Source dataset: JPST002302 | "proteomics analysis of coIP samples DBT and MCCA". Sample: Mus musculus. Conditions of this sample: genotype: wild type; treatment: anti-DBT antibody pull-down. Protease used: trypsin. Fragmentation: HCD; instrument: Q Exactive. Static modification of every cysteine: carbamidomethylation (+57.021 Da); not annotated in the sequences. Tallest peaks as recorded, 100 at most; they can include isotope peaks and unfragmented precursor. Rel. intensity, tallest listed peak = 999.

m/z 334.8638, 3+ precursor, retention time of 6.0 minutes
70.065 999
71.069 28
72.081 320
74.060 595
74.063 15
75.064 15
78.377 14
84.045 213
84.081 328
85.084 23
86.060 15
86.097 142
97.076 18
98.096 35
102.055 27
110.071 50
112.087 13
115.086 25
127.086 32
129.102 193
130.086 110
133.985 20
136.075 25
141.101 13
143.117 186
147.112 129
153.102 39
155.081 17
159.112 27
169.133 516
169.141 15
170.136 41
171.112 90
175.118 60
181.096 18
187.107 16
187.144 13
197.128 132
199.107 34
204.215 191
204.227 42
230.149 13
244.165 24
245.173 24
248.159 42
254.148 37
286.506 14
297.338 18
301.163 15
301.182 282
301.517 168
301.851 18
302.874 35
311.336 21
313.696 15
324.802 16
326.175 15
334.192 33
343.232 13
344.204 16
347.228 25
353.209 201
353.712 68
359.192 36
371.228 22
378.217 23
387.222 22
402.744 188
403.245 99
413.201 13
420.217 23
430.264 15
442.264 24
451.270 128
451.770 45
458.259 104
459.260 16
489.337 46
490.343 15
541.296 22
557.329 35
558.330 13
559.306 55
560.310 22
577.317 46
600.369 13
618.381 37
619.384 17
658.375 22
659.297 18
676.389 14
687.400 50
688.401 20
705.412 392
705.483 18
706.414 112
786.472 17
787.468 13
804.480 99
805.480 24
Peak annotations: 147.112 y1, 74.060 y1²⁺, 248.159 y2, 347.228 y3, 489.337 y4, 245.173 y4²⁺, 618.381 y5, 705.412 y6, 353.209 y6²⁺, 804.480 y7, 402.744 y7²⁺, 451.270 y8²⁺, 199.107 b2, 378.217 b7²⁺, 129.102 y1-H2O, 130.086 y1-NH3, 230.149 y2-H2O, 600.369 y5-H2O, 301.182 y5-NH3²⁺, 687.400 y6-H2O, 344.204 y6-H2O²⁺, 786.472 y7-H2O, 442.264 y8-H2O²⁺, 181.096 b2-H2O, 171.112 a2, 159.112 int. VS-CO, 169.133 int. PV-CO, 187.107 int. VS, 197.128 int. PV, 343.232 int. K(me)VT, 359.192 int. SEK(me), 371.228 int. EK(me)V, 413.201 int. PVSE, 458.259 int. VSEK(me), 70.065 immonium P, 72.081 immonium V, 84.045 immonium E-H2O, 84.081 immonium K-NH3, 102.055 immonium E, 71.069 immonium P 13C, 85.084 immonium K-NH3 13C, 170.136 int. PV-CO 13C, 353.712 y6²⁺ 13C, 403.245 y7²⁺ 13C, 451.770 y8²⁺ 13C, 459.260 int. VSEK(me) 13C, 490.343 y4 13C, 619.384 y5 13C, 688.401 y6-H2O 13C, 706.414 y6 13C, 787.468 y7-H2O 13C, 805.480 y7 13C
Match: TPVSEK(me)VTK
Estimated confidence: strong, 90%
PTMs: methylation on K6
Monoisotopic mass: 1001.5757 Da
Intensity explained: 78%
Bond coverage: 8 of 8
From protein: Albumin (ALB, P02769)
Taxon: Bos taurus
Observed mass: 1001.570 Da
Order taken from the database: none